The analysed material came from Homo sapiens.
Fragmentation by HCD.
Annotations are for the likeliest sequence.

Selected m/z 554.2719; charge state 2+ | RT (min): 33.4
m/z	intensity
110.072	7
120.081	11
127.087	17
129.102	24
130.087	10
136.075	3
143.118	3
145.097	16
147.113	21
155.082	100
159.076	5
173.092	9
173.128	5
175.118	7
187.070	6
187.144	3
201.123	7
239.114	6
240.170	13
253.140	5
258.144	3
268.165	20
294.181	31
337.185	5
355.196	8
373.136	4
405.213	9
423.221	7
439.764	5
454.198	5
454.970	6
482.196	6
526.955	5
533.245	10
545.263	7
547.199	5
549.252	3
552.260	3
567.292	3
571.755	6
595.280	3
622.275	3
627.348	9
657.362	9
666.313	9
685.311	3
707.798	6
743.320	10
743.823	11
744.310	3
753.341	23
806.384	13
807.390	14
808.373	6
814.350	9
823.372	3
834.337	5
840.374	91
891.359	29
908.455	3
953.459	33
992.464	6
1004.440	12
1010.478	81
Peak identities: F immonium at 120.081, a2 at 127.087, y1-H2O at 129.102, y1-NH3 at 130.087, y1 at 147.113, b2 at 155.082, internal IS-CO at 173.128, internal IS at 201.123, a3 at 240.170, internal GIS at 258.144, b3 at 268.165, y2 at 294.181, b4-H2O at 337.185, b4 at 355.196, internal NEE at 373.136, y3-H2O at 405.213, y3 at 423.221, precursor-H2O^2 at 545.263, y4 at 552.260, y5 at 666.313, b7 at 685.311, y6 at 753.341, b8 at 814.350, y7 at 840.374, y8 at 953.459, y9-H2O at 992.464, y9 at 1010.478
Peptide candidates:
1. PGISSNEEFK | 99%
Modified residues: none | Formula: C48H74N12O18 | Error: +4.4 ppm | Share of listed intensity explained: 68% | From protein: Cyclin-dependent kinase 17 (CDK17, Q00537) | Protein positions: 414-423 | Protein's organism: Homo sapiens